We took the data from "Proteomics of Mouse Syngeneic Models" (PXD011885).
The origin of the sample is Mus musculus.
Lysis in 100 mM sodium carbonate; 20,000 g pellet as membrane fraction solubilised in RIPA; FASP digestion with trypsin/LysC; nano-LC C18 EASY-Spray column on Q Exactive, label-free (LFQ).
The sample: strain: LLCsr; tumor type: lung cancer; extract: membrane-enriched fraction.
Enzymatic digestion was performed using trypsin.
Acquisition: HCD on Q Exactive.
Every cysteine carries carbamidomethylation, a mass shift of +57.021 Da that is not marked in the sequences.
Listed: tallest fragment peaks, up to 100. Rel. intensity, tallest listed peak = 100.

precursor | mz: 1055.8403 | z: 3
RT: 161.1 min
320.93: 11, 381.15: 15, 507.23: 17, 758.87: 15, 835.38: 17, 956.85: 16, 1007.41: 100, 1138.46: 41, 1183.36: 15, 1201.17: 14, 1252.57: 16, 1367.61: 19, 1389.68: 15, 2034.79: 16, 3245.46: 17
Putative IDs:
#1 GLSVSGAGGAFEQQVAGAVLDLMGDEAQNMSR	60%
Precursor neutral mass: 3164.499 Da
Explained peaks: y4 = 507.23, y7 = 835.38, y9 = 1007.41, y10 = 1138.46